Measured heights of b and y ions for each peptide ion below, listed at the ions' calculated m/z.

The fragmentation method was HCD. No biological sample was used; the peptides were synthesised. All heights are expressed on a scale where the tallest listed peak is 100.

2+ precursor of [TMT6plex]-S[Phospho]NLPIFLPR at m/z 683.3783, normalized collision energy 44
(175.119 | 56) y1
(272.172 | 100) y2
(323.208 | 3) y5++
(371.734 | 3) y6++
(385.256 | 28) y3
(397.169 | 17) b1
(511.211 | 13) b2
(532.324 | 25) y4
(624.296 | 58) b3
(645.408 | 9) y5
(721.348 | 2) b4
(742.461 | 75) y6
(834.432 | 18) b5
(855.545 | 24) y7
(969.588 | 19) y8
(981.501 | 5) b6

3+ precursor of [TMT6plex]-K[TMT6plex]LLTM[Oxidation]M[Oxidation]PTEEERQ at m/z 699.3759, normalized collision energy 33
(147.076 | 19) y1
(294.218 | 17) b1++
(303.178 | 31) y2
(350.760 | 44) b2++
(407.302 | 100) b3++
(432.220 | 72) y3
(444.707 | 19) y7++
(457.826 | 63) b4++
(518.224 | 7) y8++
(531.343 | 61) b5++
(561.263 | 22) y4
(587.428 | 11) b1
(591.742 | 3) y9++
(604.861 | 40) b6++
(642.266 | 1) y10++
(690.305 | 15) y5
(700.512 | 9) b2
(703.911 | 9) b8++
(768.432 | 12) b9++
(791.353 | 12) y6
(813.596 | 12) b3
(832.954 | 15) b10++
(888.406 | 79) y7
(897.475 | 8) b11++
(914.644 | 6) b4
(1035.441 | 8) y8
(1061.679 | 3) b5
(1283.524 | 3) y10

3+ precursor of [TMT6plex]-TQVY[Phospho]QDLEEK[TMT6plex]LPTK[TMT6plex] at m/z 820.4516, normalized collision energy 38
(287.692 | 2) y3++
(331.218 | 22) b1
(376.276 | 26) y1
(459.276 | 25) b2
(477.323 | 6) y2
(522.863 | 21) y5++
(558.345 | 18) b3
(574.376 | 100) y3
(587.384 | 22) y6++
(651.905 | 9) y7++
(687.460 | 21) y4
(708.447 | 48) y8++
(765.961 | 5) y9++
(801.375 | 7) b4
(829.990 | 4) y10++
(886.947 | 19) b10++
(943.489 | 14) b11++
(951.505 | 8) y11++
(1001.039 | 4) y12++
(1044.460 | 23) b6
(1044.718 | 3) y5
(1157.544 | 4) b7
(1173.761 | 2) y6
(1286.587 | 7) b8
(1302.803 | 2) y7
(1415.629 | 4) b9

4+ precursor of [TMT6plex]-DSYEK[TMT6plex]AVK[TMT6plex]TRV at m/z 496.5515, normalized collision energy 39
(274.187 | 12) y2
(345.197 | 99) b1
(366.750 | 10) y4++
(375.235 | 11) y3
(416.284 | 10) y5++
(420.624 | 43) y7+++
(432.229 | 67) b2
(451.803 | 15) y6++
(463.638 | 9) y8+++
(517.992 | 12) y9+++
(536.990 | 100) b8+++
(541.300 | 99) b5++
(547.003 | 83) y10+++
(570.673 | 76) b9+++
(576.819 | 60) b6++
(595.292 | 39) b3
(626.353 | 18) b7++
(694.953 | 3) y8++
(724.335 | 25) b4
(732.493 | 4) y4
(831.561 | 2) y5
(902.598 | 4) y6

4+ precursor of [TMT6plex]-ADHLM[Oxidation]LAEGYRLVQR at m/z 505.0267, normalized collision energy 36
(175.119 | 22) y1
(277.150 | 64) b3++
(301.207 | 3) b1
(303.178 | 6) y2
(333.692 | 27) b4++
(336.219 | 1) y5++
(402.246 | 8) y3
(407.210 | 30) b5++
(416.234 | 79) b2
(417.751 | 3) y6++
(446.262 | 34) y7++
(463.752 | 8) b6++
(499.271 | 5) b7++
(501.592 | 2) b11+++
(510.783 | 14) y8++
(515.330 | 12) y4
(534.624 | 2) y13+++
(539.287 | 1) b12+++
(546.301 | 49) y9++
(553.293 | 100) b3
(563.792 | 2) b8++
(572.310 | 1) b13+++
(592.303 | 2) b9++
(602.844 | 74) y10++
(666.377 | 8) b4
(676.361 | 23) y11++
(732.903 | 3) y12++

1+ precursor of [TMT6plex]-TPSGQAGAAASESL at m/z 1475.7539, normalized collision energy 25
(331.218 | 15) b1
(515.303 | 9) b3
(572.324 | 8) b4
(700.383 | 32) b5
(771.420 | 44) b6
(828.441 | 15) b7
(899.478 | 35) b8
(961.458 | 7) y11
(970.516 | 52) b9
(1041.553 | 50) b10
(1128.585 | 19) b11
(1145.543 | 100) y13
(1257.627 | 50) b12
(1344.659 | 21) b13

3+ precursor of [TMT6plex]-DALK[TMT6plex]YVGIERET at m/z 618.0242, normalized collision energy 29
(525.323 | 50) b5++
(574.858 | 100) b6++
(603.368 | 50) b7++

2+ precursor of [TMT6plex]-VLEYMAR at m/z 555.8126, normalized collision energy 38
(175.119 | 100) y1
(246.156 | 8) y2
(329.239 | 45) b1
(377.197 | 7) y3
(442.323 | 25) b2
(540.260 | 48) y4
(571.365 | 95) b3
(669.302 | 12) y5
(734.429 | 76) b4
(782.387 | 41) y6
(865.469 | 33) b5
(936.506 | 16) b6

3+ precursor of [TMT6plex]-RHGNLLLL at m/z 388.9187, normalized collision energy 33
(132.102 | 22) y1
(245.186 | 5) y2
(347.701 | 39) b4++
(386.271 | 2) b1
(390.242 | 100) y7++
(404.243 | 79) b5++
(460.785 | 66) b6++
(517.327 | 9) b7++
(694.395 | 3) b4
(779.477 | 4) y7
(807.479 | 7) b5
(920.563 | 5) b6

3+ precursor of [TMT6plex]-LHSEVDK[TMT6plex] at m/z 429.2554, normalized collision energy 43
(240.660 | 67) b2++
(284.176 | 28) b3++
(343.254 | 100) b1
(348.698 | 6) b4++
(376.276 | 66) y1
(480.313 | 32) b2
(491.303 | 46) y2
(567.345 | 7) b3
(590.371 | 15) y3
(696.388 | 4) b4
(719.414 | 2) y4
(806.446 | 2) y5

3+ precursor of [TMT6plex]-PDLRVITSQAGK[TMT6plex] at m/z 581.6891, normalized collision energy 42
(356.221 | 21) b4++
(376.276 | 33) y1
(405.755 | 5) b5++
(433.297 | 45) y2
(442.250 | 78) b2
(504.334 | 41) y3
(555.334 | 11) b3
(556.337 | 9) b8++
(620.367 | 11) b9++
(632.393 | 12) y4
(651.409 | 100) y10++
(684.396 | 7) b11++
(711.435 | 4) b4
(719.425 | 22) y5
(820.473 | 18) y6
(933.557 | 7) y7
(1032.625 | 8) y8
(1367.784 | 3) b11

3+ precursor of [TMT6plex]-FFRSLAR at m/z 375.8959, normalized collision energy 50
(175.119 | 100) y1
(246.156 | 30) y2
(340.708 | 9) b3++
(359.240 | 11) y3
(375.224 | 2) y6++
(377.239 | 47) b1
(446.272 | 21) y4
(524.307 | 9) b2

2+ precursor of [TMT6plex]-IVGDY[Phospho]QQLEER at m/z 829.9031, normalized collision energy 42
(175.119 | 84) y1
(304.162 | 68) y2
(343.254 | 100) b1
(433.204 | 15) y3
(442.323 | 41) b2
(499.344 | 14) b3
(546.288 | 11) y4
(614.371 | 69) b4
(674.347 | 5) y5
(802.405 | 4) y6
(857.401 | 11) b5
(985.459 | 10) b6
(1045.435 | 14) y7
(1113.518 | 7) b7
(1160.462 | 2) y8
(1217.483 | 9) y9
(1226.602 | 1) b8
(1316.552 | 8) y10
(1484.687 | 3) b10

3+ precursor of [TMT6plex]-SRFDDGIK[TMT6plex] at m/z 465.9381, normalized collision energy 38
(237.155 | 17) b2++
(245.184 | 3) y2++
(317.202 | 3) b1
(368.203 | 93) b4++
(376.276 | 100) y1
(425.716 | 95) b5++
(454.227 | 12) b6++
(489.360 | 14) y2
(510.769 | 6) b7++
(546.381 | 72) y3
(661.408 | 27) y4
(735.399 | 7) b4
(776.435 | 7) y5
(850.426 | 7) b5
(907.447 | 4) b6
(923.504 | 3) y6
(1020.531 | 2) b7